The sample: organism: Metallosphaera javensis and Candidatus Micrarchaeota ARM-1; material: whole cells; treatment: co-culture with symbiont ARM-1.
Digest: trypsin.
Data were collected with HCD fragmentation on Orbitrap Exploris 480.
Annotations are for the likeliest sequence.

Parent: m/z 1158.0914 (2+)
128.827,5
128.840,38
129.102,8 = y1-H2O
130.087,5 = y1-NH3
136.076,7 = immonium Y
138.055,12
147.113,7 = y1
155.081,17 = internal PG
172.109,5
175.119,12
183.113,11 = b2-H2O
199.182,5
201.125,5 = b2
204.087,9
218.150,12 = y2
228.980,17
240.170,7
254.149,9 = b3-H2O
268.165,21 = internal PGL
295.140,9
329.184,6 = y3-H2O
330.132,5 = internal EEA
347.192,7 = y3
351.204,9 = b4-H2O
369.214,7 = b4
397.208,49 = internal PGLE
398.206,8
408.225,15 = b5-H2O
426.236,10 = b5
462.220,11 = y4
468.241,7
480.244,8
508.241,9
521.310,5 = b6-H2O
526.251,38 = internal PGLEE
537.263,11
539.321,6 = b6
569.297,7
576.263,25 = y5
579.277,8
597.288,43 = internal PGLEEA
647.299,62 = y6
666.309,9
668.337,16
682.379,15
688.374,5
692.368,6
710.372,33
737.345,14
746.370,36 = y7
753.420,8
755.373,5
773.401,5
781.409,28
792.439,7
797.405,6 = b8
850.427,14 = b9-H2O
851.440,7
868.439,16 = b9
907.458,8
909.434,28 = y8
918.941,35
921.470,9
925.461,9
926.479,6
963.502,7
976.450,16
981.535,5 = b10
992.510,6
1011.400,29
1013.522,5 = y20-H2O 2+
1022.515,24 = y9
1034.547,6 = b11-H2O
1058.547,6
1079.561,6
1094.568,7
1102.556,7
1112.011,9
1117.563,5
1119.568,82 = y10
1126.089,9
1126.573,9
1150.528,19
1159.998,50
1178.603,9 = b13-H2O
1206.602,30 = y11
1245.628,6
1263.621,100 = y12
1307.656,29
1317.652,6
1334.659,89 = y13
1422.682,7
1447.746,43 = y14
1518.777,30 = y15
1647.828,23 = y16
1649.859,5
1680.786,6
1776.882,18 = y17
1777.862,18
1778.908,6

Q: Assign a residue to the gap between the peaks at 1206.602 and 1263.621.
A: Taking the difference yields 57.019, in agreement with glycine (G), residue mass 57.021.

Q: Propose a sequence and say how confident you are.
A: ISAPGLEEALAGSPLYVANDEAK
Reliability: 99%

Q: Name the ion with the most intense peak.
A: The peak at m/z 1263.621 belongs to y12, i.e. the last 12 residues (GSPLYVANDEAK), charge 1+.

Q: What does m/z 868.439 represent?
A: That peak, m/z 868.439, is b9: the first 9 residues (ISAPGLEEA), charge 1+.

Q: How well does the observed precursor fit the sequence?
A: With a calculated m/z of 1158.0919, the error comes to -0.4 ppm.